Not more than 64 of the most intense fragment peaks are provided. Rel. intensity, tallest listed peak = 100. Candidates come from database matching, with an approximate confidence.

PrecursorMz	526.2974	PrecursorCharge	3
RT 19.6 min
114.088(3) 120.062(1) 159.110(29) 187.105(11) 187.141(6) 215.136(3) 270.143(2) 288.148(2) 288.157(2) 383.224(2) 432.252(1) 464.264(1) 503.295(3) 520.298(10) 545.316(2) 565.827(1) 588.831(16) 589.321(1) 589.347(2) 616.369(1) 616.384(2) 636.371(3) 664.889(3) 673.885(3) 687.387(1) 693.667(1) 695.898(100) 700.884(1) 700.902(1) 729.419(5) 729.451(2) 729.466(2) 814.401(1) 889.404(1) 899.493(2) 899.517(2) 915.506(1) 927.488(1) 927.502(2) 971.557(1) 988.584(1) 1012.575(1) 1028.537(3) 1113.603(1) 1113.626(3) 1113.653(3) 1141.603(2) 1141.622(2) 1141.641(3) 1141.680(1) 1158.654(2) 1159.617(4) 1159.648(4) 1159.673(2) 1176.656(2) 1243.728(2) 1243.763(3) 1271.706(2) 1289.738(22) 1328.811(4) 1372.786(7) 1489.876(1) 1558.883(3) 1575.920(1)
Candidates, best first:
#1 SVTLSTCRGIRGLIT (secure)
Mods: none
Elemental formula: C66H121N21O21S
Theoretical neutral mass: 1575.8767 Da
Precursor mass error: -4.0 ppm
Neutral mass: 1575.870 Da
Peak annotations: {"b2": 187.11, "y2-H2O": 215.14, "b3-H2O": 270.14, "b3": 288.16, "y13+++": 464.26, "parent-H2O+++": 520.30, "y10++": 545.32, "y11++": 588.83, "b6": 589.32, "y12-H2O++": 636.37, "y13-NH3++": 687.39, "y13++": 695.90, "b14++": 729.42, "y7": 729.47, "y9-NH3": 971.56, "y9": 988.58, "y11-H2O": 1158.65, "y11-NH3": 1159.62, "y11-H2O M+1": 1159.67, "y11": 1176.66, "y12": 1289.74, "y13-H2O": 1372.79}

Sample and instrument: Organism: Homo sapiens. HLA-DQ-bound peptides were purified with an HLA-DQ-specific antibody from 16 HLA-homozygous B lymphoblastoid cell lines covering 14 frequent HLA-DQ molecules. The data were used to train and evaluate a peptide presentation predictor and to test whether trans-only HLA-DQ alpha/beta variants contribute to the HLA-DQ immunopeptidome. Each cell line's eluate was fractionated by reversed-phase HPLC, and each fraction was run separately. Conditions of this sample: run type: fraction series; strain: IHW09060; material: HLA-homozygous B lymphoblastoid cells; medium: RPMI with 15% fetal bovine serum and sodium pyruvate; extract: HLA-DQ-bound peptides (SPVL3 antibody affinity eluate); fraction: RP-HPLC fraction 22. Digestion protocol: none (no protease). Instrument of acquisition: TripleTOF 5600.